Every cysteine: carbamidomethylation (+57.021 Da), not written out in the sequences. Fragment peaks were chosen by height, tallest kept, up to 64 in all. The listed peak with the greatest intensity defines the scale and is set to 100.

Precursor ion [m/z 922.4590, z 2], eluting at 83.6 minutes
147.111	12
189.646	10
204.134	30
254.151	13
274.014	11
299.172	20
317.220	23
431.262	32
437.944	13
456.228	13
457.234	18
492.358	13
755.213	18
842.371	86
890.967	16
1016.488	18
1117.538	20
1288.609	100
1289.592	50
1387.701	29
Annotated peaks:
m/z 147.111: y1 +K
m/z 204.134: y2 +G
m/z 317.220: y3 +L
m/z 431.262: y4 +N
m/z 1016.488: y9
m/z 1117.538: y10 +T
m/z 1288.609: y12 +GN
m/z 1387.701: y13 +V
m/z 457.234: b5
m/z 254.151: b3-H2O
m/z 299.172: int. IGQ
Likeliest peptide: ASIGQVGNTDNENINLGK
Est. probability: 90%
Alternative assignments: none in contention
Precursor mass error: -2.0 ppm
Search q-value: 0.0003
Observed mass: 1842.903 Da

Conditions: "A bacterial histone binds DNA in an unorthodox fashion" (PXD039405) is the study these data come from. Sample details: organism: Bdellovibrio bacteriovorus; material: cells; extract: whole cell extract; method: Q Exactive, HCD, 120 min gradient. Proteins were digested with trypsin. Spectra were acquired by HCD fragmentation.